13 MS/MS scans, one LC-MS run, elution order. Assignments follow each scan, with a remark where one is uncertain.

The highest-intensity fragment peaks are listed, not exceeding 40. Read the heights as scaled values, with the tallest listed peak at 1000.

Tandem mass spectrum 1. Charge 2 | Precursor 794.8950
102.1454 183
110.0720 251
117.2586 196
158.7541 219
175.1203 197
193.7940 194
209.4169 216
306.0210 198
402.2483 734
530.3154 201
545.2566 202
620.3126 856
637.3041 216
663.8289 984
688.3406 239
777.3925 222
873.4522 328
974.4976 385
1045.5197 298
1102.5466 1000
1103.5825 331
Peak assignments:
175.12,y1
402.25,y3
688.34,y6
873.45,y8
974.50,y9
1045.52,y10
1102.55,y11
620.31,y12^2
663.83,y13^2
110.07,imm(H)
Top hit: YVSHGATGKGNDQVR
Confidence: confident
Other candidates: nothing close
Cleavages seen: 9 of 14

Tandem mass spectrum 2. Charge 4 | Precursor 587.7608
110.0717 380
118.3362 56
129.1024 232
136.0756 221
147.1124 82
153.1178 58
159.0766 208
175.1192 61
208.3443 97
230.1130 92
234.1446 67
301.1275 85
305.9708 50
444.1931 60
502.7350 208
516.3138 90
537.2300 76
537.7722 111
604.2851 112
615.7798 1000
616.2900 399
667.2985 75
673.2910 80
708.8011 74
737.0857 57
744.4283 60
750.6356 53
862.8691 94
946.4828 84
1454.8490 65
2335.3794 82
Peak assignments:
175.12,y1
604.29,y5
502.74,y8^2
615.78,y10^2
673.29,y11^2
708.80,y12^2
862.87,y15^2
301.13,internal YH
110.07,imm(H)
136.08,imm(Y)
Top hit: VSYHHGNHADPEERDC(cam)PTAR
Confidence: probable
Other candidates: nothing close
Cleavages seen: 7 of 19

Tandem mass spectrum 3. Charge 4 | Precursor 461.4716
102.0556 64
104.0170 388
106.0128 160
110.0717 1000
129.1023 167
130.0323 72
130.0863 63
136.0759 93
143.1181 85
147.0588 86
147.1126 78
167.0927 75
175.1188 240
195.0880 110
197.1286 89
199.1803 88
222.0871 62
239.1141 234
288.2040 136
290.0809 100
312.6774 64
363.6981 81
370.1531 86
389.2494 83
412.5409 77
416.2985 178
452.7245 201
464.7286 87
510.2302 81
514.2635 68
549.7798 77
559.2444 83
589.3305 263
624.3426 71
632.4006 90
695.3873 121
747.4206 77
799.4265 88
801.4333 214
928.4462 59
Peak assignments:
147.11,y1
363.70,y6^2
928.45,y8
464.73,y8^2
129.10,y1-18
130.09,y1-17
102.06,imm(E)
Top hit: AAQSNENLSDSQQEPPK
Confidence: possible
Other candidates: nothing close

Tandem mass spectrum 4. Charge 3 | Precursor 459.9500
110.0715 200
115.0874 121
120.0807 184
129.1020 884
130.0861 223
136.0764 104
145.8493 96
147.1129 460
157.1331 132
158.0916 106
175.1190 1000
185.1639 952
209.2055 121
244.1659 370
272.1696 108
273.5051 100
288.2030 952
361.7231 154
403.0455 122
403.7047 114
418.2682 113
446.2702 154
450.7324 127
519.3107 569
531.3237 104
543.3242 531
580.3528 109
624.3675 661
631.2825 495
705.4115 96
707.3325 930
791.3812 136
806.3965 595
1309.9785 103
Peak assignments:
175.12,y1
446.27,y4
543.32,y5
272.17,y5^2
519.31,y9^2
361.72,b6^2
418.27,b7^2
158.09,y1-17
624.37,y11-17^2
705.41,b6-17
157.13,a2
Top hit: LARPQRLPVATR
Confidence: probable
Other candidates: nothing close
Cleavages seen: 5 of 11

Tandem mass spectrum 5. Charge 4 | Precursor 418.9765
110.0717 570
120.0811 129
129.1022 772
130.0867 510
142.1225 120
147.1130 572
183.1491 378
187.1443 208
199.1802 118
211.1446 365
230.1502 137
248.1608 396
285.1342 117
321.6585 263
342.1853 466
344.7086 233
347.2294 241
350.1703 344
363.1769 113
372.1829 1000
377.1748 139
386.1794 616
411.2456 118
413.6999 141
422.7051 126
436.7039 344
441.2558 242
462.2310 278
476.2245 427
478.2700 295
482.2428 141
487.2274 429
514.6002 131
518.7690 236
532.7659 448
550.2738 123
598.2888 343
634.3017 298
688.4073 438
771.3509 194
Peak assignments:
147.11,y1
248.16,y2
347.23,y3
478.27,y4
688.41,y6
344.71,y6^2
129.10,y1-18
130.09,y1-17
230.15,y2-18
532.77,b10-18^2
187.14,a2
342.19,internal PIM
386.18,internal GGRD
441.26,internal PIMV
476.22,internal GRDF
110.07,imm(H)
120.08,imm(F)
Top hit: ITGGRDFHTPIMVTK
Confidence: probable
Other candidates: nothing close
Cleavages seen: 5 of 14

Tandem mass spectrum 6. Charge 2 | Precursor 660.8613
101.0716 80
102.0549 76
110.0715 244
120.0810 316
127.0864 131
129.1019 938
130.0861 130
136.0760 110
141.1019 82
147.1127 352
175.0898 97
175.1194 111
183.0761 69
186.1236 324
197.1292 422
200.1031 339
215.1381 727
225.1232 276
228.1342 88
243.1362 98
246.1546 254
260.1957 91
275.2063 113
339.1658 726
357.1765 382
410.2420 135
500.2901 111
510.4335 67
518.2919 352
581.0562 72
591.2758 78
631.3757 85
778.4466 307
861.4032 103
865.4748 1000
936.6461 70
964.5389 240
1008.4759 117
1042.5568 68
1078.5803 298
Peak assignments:
147.11,y1
275.21,y2
518.29,y4
631.38,y5
778.45,y6
865.47,y7
964.54,y8
1078.58,y9
243.14,b2
357.18,b3
129.10,y1-18
130.09,y1-17
500.29,y4-18
225.12,b2-18
339.17,b3-18
102.05,a1
215.14,a2
228.13,internal LN
120.08,imm(F)
Top hit: ELNVSFINEKK
Confidence: confident
Other candidates: nothing close
Cleavages seen: 8 of 10

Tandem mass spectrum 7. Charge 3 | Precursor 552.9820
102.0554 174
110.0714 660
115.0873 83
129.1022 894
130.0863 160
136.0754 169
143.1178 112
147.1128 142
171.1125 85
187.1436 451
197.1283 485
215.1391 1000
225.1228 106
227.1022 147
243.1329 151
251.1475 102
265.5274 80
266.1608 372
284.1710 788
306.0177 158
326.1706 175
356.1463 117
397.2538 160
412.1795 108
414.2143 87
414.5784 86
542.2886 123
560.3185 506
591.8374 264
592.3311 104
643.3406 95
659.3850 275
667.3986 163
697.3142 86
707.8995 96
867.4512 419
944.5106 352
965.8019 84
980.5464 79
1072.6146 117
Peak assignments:
147.11,y1
284.17,y2
397.25,y3
560.32,y4
659.39,y5
944.51,y8
1072.61,y9
707.90,y12^2
243.13,b2
129.10,y1-18
130.09,y1-17
266.16,y2-18
591.84,y10-18^2
592.33,y10-17^2
225.12,b2-18
326.17,b3-18
867.45,b8-18
980.55,b9-18
102.06,a1
215.14,a2
251.15,internal IH
414.21,internal YIH
110.07,imm(H)
136.08,imm(Y)
Top hit: ELTLQKGDIVYIHK
Confidence: confident
Other candidates: nothing close
Cleavages seen: 8 of 13

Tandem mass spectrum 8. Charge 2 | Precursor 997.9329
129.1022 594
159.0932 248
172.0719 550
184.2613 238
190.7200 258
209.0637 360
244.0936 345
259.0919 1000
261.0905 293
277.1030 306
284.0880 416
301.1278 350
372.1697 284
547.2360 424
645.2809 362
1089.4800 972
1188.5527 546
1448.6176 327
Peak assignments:
277.10,y2
547.24,y5
301.13,b2
372.17,b3
645.28,b5
1089.48,b9
1188.55,b10
1448.62,b12
259.09,y2-18
172.07,internal GN
244.09,internal NE
261.09,internal ME
Top hit: YHALC(cam)SQTQVMEVGNEE
Confidence: probable
Other candidates: nothing close
Cleavages seen: 7 of 16

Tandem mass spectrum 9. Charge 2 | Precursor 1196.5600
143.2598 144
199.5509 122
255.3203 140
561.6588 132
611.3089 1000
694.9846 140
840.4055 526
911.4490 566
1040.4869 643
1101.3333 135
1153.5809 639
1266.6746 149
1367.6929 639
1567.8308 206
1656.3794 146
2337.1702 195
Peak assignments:
611.31,y5
840.41,y8
911.45,y9
1040.49,y10
1153.58,y11
1266.67,y12
1367.69,y13
1567.83,y15
Top hit: MTGGGFGGC(cam)TVTLLEASAAPHAMR
Confidence: probable
Other candidates: nothing close
Cleavages seen: 8 of 23

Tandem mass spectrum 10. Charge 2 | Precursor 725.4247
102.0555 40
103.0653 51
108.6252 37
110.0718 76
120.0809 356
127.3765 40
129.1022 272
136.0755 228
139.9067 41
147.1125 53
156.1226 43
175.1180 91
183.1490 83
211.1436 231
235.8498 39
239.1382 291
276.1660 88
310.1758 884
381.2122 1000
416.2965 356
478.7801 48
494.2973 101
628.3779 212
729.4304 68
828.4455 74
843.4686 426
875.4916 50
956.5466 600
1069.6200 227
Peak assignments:
147.11,y1
310.18,y2
381.21,y3
494.30,y4
956.55,b9
1069.62,b10
129.10,y1-18
102.06,imm(E)
136.08,imm(Y)
Top hit: LASKKAVEELAYK
Confidence: probable
Other candidates: nothing close
Cleavages seen: 4 of 12

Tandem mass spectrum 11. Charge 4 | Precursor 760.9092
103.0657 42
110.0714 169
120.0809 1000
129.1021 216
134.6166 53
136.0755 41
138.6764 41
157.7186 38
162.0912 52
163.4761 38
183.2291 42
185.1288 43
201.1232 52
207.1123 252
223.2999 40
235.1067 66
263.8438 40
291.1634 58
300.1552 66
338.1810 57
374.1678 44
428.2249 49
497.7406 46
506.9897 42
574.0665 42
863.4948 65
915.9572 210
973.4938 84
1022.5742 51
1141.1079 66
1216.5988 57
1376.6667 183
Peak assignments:
291.16,y3
428.22,y4
973.49,y9
1216.60,y11
915.96,y16^2
1141.11,y20^2
235.11,b2
129.10,y1-18
207.11,a2
185.13,internal AL
201.12,internal SL
300.16,internal LDA
338.18,internal THV
374.17,internal PFE
110.07,imm(H)
120.08,imm(F)
Top hit: FSLDALITHVLPFEKINEGFDLLHSGK
Confidence: probable
Other candidates: nothing close
Cleavages seen: 7 of 26

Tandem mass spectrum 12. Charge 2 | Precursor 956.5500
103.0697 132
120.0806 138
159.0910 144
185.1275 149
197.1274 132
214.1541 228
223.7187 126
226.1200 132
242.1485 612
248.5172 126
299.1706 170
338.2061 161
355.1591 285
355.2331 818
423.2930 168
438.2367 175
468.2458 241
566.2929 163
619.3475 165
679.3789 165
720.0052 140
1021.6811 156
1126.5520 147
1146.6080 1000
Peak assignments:
438.24,y4
566.29,y5
679.38,y6
1146.61,y10
242.15,b2
355.23,b3
338.21,b3-17
214.15,a2
185.13,internal LA
226.12,internal PQ
299.17,internal LAN
355.16,internal PQE
468.25,internal LPQE
Top hit: QLLLANLPQELLQAYGK
Confidence: probable
Other candidates: nothing close
Cleavages seen: 6 of 16

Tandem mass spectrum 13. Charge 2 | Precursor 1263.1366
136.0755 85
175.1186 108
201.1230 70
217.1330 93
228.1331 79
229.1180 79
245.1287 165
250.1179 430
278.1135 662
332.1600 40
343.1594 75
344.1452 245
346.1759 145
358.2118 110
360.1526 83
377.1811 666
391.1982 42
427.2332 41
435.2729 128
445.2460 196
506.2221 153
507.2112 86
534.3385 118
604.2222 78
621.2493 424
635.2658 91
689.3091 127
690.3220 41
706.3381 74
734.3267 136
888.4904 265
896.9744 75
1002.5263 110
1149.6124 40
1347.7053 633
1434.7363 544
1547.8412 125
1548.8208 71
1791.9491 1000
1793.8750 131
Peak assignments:
175.12,y1
435.27,y3
534.34,y4
888.49,y7
1002.53,y8
1149.61,y9
1347.71,y11
1434.74,y12
1791.95,y15
278.11,b2
377.18,b3
506.22,b4
621.25,b5
734.33,b6
360.15,b3-17
604.22,b5-17
250.12,a2
706.34,a6
201.12,internal LS
217.13,internal PF-28
229.12,internal VE
245.13,internal PF
344.15,internal VED
346.18,internal PTF
358.21,internal IPF
445.25,internal PFLS
507.21,internal YVED
136.08,imm(Y)
Top hit: NYVEDIPFLSPTFNPQEVFIR
Confidence: confident
Other candidates: nothing close
Cleavages seen: 13 of 20

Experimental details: Organism of origin: Homo sapiens. The sample: run type: fraction series; material: kidney cortex biopsy, pooled; fraction: gel slice 15. Proteins were digested with trypsin. The mass spectrometer used for acquisition was Q Exactive HF.